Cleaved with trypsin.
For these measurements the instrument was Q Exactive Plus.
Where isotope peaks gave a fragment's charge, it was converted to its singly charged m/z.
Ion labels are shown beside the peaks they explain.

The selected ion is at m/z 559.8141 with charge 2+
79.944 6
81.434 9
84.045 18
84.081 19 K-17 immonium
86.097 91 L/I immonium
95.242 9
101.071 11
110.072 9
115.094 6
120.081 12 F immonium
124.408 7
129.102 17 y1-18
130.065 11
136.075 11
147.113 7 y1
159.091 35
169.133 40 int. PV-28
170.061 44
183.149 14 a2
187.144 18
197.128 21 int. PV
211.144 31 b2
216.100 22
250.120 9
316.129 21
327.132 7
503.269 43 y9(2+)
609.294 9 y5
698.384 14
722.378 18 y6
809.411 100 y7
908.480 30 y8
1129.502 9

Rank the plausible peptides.
LPVSINNSFK, probability 99%

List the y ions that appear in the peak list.
y1, y5, y6, y7, y8 and y9.